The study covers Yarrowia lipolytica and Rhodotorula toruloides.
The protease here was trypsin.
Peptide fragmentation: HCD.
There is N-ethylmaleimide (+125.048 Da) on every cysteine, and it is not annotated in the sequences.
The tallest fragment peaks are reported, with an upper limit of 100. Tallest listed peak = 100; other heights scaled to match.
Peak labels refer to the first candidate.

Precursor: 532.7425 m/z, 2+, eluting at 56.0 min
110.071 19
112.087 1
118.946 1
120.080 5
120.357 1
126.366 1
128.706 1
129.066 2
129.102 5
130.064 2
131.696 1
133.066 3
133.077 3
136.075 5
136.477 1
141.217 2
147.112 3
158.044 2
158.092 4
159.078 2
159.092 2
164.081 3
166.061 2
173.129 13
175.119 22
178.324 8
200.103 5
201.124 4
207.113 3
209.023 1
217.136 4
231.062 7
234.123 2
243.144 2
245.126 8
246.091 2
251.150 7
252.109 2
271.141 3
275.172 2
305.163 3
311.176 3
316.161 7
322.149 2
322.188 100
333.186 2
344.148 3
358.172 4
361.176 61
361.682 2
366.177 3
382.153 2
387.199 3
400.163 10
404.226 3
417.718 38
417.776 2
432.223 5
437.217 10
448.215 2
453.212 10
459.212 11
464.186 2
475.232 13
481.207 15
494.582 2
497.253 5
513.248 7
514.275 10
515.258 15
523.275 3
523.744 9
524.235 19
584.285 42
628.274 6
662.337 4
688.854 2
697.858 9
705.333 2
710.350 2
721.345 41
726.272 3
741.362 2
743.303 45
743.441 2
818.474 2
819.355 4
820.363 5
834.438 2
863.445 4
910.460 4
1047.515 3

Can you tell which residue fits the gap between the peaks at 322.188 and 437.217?
The residue matching the gap of 115.029 is aspartate (D), residue mass 115.027.

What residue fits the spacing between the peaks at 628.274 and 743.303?
The residue matching the gap of 115.029 is aspartate (D), residue mass 115.027.

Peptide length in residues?
The peptide has 8 residues.

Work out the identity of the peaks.
175.119 → y1
322.188 → y2
437.217 → y3
584.285 → y4
721.345 → y5
361.176 → y5^2
417.718 → y6^2
475.232 → y7^2
231.062 → b2
344.148 → b3
481.207 → b4
628.274 → b5
743.303 → b6
158.092 → y1-17
305.163 → y2-17
453.212 → a4
523.744 → p-18^2
524.235 → p-17^2
251.150 → int(IH)
366.177 → int(DIH)
400.163 → int(HFD)
513.248 → int(DIHF)
110.071 → imm H
112.087 → imm R-17
120.080 → imm F

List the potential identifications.
DDIHFDFR
Match confidence: high, 99%